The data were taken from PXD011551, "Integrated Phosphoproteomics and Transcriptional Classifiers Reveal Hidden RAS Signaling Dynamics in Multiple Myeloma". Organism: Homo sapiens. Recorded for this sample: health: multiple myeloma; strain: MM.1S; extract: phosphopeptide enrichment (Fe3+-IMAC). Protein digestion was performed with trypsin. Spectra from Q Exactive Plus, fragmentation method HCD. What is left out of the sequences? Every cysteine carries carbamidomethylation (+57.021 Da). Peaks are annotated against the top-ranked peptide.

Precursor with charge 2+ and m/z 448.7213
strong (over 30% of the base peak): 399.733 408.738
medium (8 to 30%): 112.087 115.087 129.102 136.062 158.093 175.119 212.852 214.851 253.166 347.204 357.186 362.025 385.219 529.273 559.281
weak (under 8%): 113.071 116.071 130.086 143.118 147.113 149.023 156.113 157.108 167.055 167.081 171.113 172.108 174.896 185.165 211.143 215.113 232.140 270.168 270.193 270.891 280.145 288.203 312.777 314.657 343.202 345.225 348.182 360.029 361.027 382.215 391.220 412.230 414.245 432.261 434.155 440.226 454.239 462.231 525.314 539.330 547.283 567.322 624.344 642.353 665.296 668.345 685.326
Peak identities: 399.73: precursor-H3PO4^2+, 175.12: y1, 529.27: y5-H3PO4, 253.17: b2-NH3, 158.09: y1-NH3, 385.22: b3, 112.09: immonium R-NH3, 414.25: y4-H3PO4, 232.14: y2, 454.24: b4-H3PO4, 624.34: b6-H3PO4, 567.32: b5-H3PO4, 215.11: y2-NH3, 345.23: y3, 157.11: y1-H2O, 143.12: internal LG-CO, 171.11: internal LG, 270.19: b2, 665.30: b5
Rank 1: LRDS[Phospho]LGR - 99%
Modified residues: phosphorylation on S4 | Formula: C33H62N13O14P | Monoisotopic mass: 895.4277 Da | Matched intensity: 49% | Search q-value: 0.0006 | From protein: Complex I assembly factor ACAD9, mitochondrial (ACAD9, Q9H845) | Residues: 471-477 | Organism: Homo sapiens | Observed mass: 895.428 Da | Order not fixed by the main ion series: L1-R2